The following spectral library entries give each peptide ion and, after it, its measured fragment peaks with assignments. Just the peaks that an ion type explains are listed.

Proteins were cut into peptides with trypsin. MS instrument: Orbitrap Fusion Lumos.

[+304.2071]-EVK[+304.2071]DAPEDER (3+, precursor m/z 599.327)
-----
175.119 14.7 <y1>
286.150 3.4 <y2-H2O>
287.134 3.7 <y2-NH3>
304.161 100.0 <y2>
305.213 2.8 <cleaved tag>
342.131 3.4 <int PED>
402.163 2.6 <y3-NH3>
419.187 8.0 <y3>
434.257 10.3 <b1>
540.831 31.8 <b4^2>
576.348 19.2 <b5^2>
628.256 4.2 <y5-NH3>
645.285 9.0 <y5>
681.862 4.9 <y9^2>
689.396 6.3 <b7^2>
716.320 56.2 <y6>
746.910 34.9 <b8^2>
831.344 5.1 <y7>
-----
Chance of being right: 0.99

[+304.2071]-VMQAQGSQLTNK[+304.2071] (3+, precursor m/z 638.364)
-----
200.103 7.9 <int QA>
216.097 7.7 <int SQ>
255.108 11.4 <int QGS-H2O>
260.106 4.1 <int MQ>
273.119 5.6 <int QGS>
305.214 16.0 <cleaved tag>
376.287 7.4 <a1>
404.283 48.0 <b1>
445.275 4.2 <y5-H2O^2>
451.320 44.1 <y1>
535.323 54.3 <b2>
548.336 7.5 <y2-NH3>
565.362 66.1 <y2>
635.386 8.5 <a3>
649.384 9.6 <y3-NH3>
663.381 94.5 <b3>
666.410 100.0 <y3>
706.422 5.7 <a4>
717.394 3.6 <b4-NH3>
734.418 73.1 <b4>
761.482 6.1 <y4-H2O>
762.468 5.7 <y4-NH3>
779.494 31.8 <y4>
834.482 6.2 <a5>
845.455 1.5 <b5-NH3>
862.477 37.2 <b5>
889.541 1.3 <y5-H2O>
890.528 5.2 <y5-NH3>
902.472 2.6 <b6-NH3>
907.553 5.1 <y5>
919.498 15.2 <b6>
978.534 4.1 <a7>
988.520 11.9 <b7-H2O>
994.589 2.4 <y6>
1006.529 16.4 <b7>
1033.595 1.4 <y7-H2O>
1034.581 1.7 <y7-NH3>
1051.603 5.4 <y7>
1106.594 1.7 <a8>
1116.570 3.9 <b8-H2O>
1134.587 9.5 <b8>
1162.645 1.2 <y8-NH3>
-----
Chance of being right: 0.99

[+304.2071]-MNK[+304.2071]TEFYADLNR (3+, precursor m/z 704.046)
-----
175.118 26.1 <y1>
272.135 7.5 <y2-NH3>
289.162 4.9 <y2>
305.214 14.5 <cleaved tag>
350.134 3.6 <int YAD>
385.219 4.4 <y3-NH3>
402.245 100.0 <y3>
436.254 13.8 <b1>
491.802 6.5 <b3^2>
500.246 6.1 <y4-NH3>
517.271 7.4 <y4>
542.326 6.9 <b4^2>
550.298 7.5 <b2>
588.309 8.5 <y5>
606.847 21.1 <b5^2>
680.381 18.4 <b6^2>
698.376 6.3 <p-NH3^3>
751.372 13.2 <y6>
761.915 7.0 <b7^2>
762.416 11.8 <b7^2+i>
837.939 7.7 <y11^2>
838.441 12.0 <y11^2+i>
854.944 24.5 <b9^2>
855.446 29.5 <b9^2+i>
898.438 20.2 <y7>
1027.488 7.8 <y8>
1128.525 11.8 <y9>
-----
Chance of being right: 0.99